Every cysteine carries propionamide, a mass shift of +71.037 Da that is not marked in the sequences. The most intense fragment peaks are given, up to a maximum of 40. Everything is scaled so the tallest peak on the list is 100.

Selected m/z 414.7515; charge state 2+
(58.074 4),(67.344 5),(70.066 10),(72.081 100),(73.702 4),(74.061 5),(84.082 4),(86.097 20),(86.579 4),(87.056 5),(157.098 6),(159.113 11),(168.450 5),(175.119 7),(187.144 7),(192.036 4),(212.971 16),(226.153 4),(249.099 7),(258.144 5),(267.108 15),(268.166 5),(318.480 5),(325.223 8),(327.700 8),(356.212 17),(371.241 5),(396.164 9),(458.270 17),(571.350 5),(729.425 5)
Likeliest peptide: VGTISPVR (prob. 0.99)
Modifications: none
Share of listed intensity explained: 63%
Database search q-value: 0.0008
Species: Bos taurus
Measured neutral mass: 827.488 Da
Order taken from the database: P6-V7
Assignments:
(58.074 4) [none],(67.344 5) [none],(70.066 10) [imm(P)],(72.081 100) [imm(V)],(73.702 4) [none],(74.061 5) [imm(T)],(84.082 4) [none],(86.097 20) [imm(L/I)],(86.579 4) [none],(87.056 5) [none],(157.098 6) [b2],(159.113 11) [none],(168.450 5) [none],(175.119 7) [y1],(187.144 7) [none],(192.036 4) [none],(212.971 16) [none],(226.153 4) [none],(249.099 7) [none],(258.144 5) [b3],(267.108 15) [none],(268.166 5) [none],(318.480 5) [none],(325.223 8) [none],(327.700 8) [y6-H2O 2+],(356.212 17) [y7-H2O 2+],(371.241 5) [y3],(396.164 9) [none],(458.270 17) [y4],(571.350 5) [y5],(729.425 5) [y7]

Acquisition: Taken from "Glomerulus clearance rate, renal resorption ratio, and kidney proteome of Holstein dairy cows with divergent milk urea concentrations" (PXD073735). Source organism: Bos taurus. Sample conditions: strain: German Holstein; material: kidney cortex and medulla; medium: total mixed ration, 15% crude protein. The peptides come from proteins digested with trypsin. The spectra were recorded on Q Exactive HF.